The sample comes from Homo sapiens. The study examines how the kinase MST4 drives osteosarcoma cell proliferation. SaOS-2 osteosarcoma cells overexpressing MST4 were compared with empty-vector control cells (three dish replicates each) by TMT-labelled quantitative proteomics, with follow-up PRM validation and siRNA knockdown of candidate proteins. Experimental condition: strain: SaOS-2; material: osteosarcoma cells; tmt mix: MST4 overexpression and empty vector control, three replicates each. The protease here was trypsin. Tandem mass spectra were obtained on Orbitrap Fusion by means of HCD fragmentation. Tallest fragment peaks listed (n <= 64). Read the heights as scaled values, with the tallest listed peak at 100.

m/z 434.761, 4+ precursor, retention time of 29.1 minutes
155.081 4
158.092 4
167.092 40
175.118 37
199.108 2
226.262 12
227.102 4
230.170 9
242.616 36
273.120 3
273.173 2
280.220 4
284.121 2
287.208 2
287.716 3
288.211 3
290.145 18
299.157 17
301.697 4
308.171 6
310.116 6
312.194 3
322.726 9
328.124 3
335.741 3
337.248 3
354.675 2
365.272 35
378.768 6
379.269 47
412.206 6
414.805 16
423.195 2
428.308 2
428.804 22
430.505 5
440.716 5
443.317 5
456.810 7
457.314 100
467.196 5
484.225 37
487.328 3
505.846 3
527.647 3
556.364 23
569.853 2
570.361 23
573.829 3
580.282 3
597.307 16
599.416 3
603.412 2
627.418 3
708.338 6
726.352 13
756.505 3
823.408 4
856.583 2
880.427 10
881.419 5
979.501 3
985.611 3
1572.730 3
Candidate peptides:
#1 [TMT6plex]-K[TMT6plex]GLVGPELH[Carbamidomethyl]DR: 90%
Molecular formula: C71[13C]8H132N20[15N]2O21
Theoretical neutral mass: 1735.0146 Da
Share of listed intensity explained: 70%
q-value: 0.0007
Protein: Plectin (PLEC, Q15149)
Stretches of unproven order: K1-G2
Explained peaks:
155.081 4 internal GP
158.092 4 y1-NH3
167.092 40 ?
175.118 37 y1
199.108 2 internal PE-CO
226.262 12 ?
227.102 4 internal PE
230.170 9 whole tag
242.616 36 y3²⁺
273.120 3 y2-NH3
273.173 2 ?
280.220 4 ?
284.121 2 internal GPE
287.208 2 ?
287.716 3 ?
288.211 3 ?
290.145 18 y2
299.157 17 y4²⁺
301.697 4 ?
308.171 6 internal LH[Carbamidomethyl]
310.116 6 internal H[Carbamidomethyl]D
312.194 3 ?
322.726 9 b2²⁺
328.124 3 ?
335.741 3 ?
337.248 3 ?
354.675 2 y5-H2O²⁺
365.272 35 ?
378.768 6 ?
379.269 47 b3²⁺
412.206 6 y6²⁺
414.805 16 ?
423.195 2 internal LH[Carbamidomethyl]D
428.308 2 ?
428.804 22 b4²⁺
430.505 5 precursor-NH3⁴⁺
440.716 5 y7²⁺
443.317 5 ?
456.810 7 ?
457.314 100 b5²⁺
467.196 5 y3-NH3
484.225 37 y3
487.328 3 ?
505.846 3 b6²⁺
527.647 3 ?
556.364 23 ?
569.853 2 ?
570.361 23 b7²⁺
573.829 3 ?
580.282 3 y4-NH3
597.307 16 y4
599.416 3 ?
603.412 2 ?
627.418 3 b2-NH3
708.338 6 y5-H2O
726.352 13 y5
756.505 3 ?
823.408 4 y6
856.583 2 ?
880.427 10 y7
881.419 5 ?
979.501 3 y8
985.611 3 ?
1572.730 3 ?